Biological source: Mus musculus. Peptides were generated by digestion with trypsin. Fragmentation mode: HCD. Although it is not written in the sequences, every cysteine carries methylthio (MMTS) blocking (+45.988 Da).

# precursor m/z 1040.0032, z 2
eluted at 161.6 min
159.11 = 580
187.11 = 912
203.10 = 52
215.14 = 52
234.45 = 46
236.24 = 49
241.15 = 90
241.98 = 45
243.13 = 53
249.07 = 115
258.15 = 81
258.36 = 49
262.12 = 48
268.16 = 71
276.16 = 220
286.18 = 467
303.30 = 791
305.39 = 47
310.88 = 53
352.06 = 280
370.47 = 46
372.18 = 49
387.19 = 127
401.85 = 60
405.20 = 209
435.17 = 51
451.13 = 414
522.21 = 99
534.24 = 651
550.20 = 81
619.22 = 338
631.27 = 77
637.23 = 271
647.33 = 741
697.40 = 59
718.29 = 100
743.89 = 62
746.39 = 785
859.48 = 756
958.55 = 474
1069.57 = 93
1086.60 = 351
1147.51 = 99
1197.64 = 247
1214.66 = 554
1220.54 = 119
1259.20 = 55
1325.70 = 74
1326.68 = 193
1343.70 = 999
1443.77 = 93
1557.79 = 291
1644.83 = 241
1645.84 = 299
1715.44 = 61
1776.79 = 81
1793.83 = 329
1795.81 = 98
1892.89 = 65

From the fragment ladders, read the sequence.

With m/z 1040.0032 and charge 2+, the precursor has a neutral mass of 2077.992 Da.

The y series is read from the C-terminus and starts from water plus a proton (19.018):
y2 276.16: +257.14 = tentatively E + K, or R + T, order unknown
y3 405.20: +129.04 = E
y4 534.24: +129.04 = E
y5 647.33: +113.09 = L/I
y6 746.39: +99.06 = V
y7 859.48: +113.09 = L/I
y8 958.55: +99.07 = V
y9 1086.60: +128.05 = Q
y10 1214.66: +128.06 = Q
y11 1343.70: +129.04 = E
y13 1557.79: +214.09 = tentatively D + V, order unknown
y14 1644.83: +87.04 = S
y15 1793.83: +149.00 = C(+45.99)
y16 1892.89: +99.06 = V
From the end of the y ladder to the whole peptide (MH+): 186.11 = tentatively S + V, order unknown

b series read N-terminus first; origin at a proton (1.007):
b2 187.11: +186.10 = tentatively S + V, order unknown
b3 286.18: +99.07 = V
b4 435.17: +148.99 = C(+45.99)
b5 522.21: +87.04 = S
b6 637.23: +115.02 = D
b ion 1220.54: +583.31 = an unresolved gap

Given the precursor mass, the b ion at 637.23 and the y ion at 1343.70 break bonds that are 99.08 apart: V

Partial sequence: {186.10}VCSDVEQQVLVLEE{257.14}. I and L are not distinguished.

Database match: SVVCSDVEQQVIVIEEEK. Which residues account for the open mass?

SV weighs 186.100, for the gap of 186.10.
EK weighs 257.138, for the gap of 257.14.
Total: 2077.991 Da calculated, 2077.992 Da from the precursor.

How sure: 99%
Ion assignments:
  1343.70 y11
  187.11 b2
  746.39 y6
  859.48 y7
  647.33 y5
  534.24 y4
  159.11 a2
  1214.66 y10
  958.55 y8
  286.18 b3
  451.13 internal VCSD
  1086.60 y9
  619.22 b6-H2O
  1793.83 y15
  1645.84 y14 13C
  1557.79 y13
  352.06 internal CSD
  637.23 b6
  1197.64 y10-NH3
  1644.83 y14
  276.16 y2
  405.20 y3
  1326.68 y11-NH3
  387.19 y3-H2O
  1220.54 b11
  249.07 internal VC
  718.29 b7-H2O
  522.21 b5
  1069.57 y9-NH3
  1776.79 y15-NH3
  258.15 y2-H2O
  1325.70 y11-H2O
  268.16 b3-H2O
  1892.89 y16
  243.13 internal IE
  215.14 internal IE-CO
  435.17 b4
  372.18 internal IEE